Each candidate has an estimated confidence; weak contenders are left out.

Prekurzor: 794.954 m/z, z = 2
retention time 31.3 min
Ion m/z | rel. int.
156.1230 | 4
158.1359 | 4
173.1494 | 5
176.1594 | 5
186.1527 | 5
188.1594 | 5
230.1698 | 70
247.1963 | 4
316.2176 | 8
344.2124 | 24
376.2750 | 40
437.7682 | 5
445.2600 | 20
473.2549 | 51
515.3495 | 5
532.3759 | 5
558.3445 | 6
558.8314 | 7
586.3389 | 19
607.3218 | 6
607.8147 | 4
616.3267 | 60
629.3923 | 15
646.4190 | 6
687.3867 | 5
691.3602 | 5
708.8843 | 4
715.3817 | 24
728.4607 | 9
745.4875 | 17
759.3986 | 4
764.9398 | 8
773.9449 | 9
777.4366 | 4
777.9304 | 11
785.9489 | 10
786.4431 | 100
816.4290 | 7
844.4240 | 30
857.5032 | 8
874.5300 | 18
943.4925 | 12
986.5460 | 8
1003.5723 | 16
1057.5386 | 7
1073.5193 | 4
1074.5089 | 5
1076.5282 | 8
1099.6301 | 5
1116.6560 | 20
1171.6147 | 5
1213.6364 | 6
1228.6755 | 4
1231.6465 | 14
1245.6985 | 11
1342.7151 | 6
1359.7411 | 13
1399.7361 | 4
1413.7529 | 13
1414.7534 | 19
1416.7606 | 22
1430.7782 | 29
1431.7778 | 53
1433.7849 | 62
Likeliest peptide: (tmt)-NEIEEVNRK(tmt) (very strong)
Backbone bonds with an ion: 8 of 8; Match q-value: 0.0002; Protein match: Hulk, isoform F (hlk, E1JGY6); Measured neutral mass: 1587.893 Da
Explained peaks: 376.2750 -> y1; 532.3759 -> y2; 646.4190 -> y3; 745.4875 -> y4; 874.5300 -> y5; 437.7682 -> y5^2+; 1003.5723 -> y6; 1116.6560 -> y7; 558.8314 -> y7^2+; 1245.6985 -> y8; 344.2124 -> b1; 473.2549 -> b2; 586.3389 -> b3; 715.3817 -> b4; 844.4240 -> b5; 943.4925 -> b6; 1057.5386 -> b7; 1213.6364 -> b8; 607.3218 -> b8^2+; 515.3495 -> y2-NH3; 629.3923 -> y3-NH3; 728.4607 -> y4-NH3; 857.5032 -> y5-NH3; 986.5460 -> y6-NH3; 1099.6301 -> y7-NH3; 1228.6755 -> y8-NH3; 316.2176 -> a1; 445.2600 -> a2; 558.3445 -> a3; 687.3867 -> a4; 816.4290 -> a5; 785.9489 -> precursor-H2O^2+; 786.4431 -> precursor-NH3^2+; 230.1698 -> intact tag

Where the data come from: Sample origin: Drosophila melanogaster. Experimental condition: run type: fraction series; strain: w1118; material: thorax (skeletal muscle), male; mixed conditions: age 1 week and 8 weeks; fraction: 2. Enzyme used for proteolysis: trypsin. Instrument used: Orbitrap Fusion. Fragmentation used: HCD.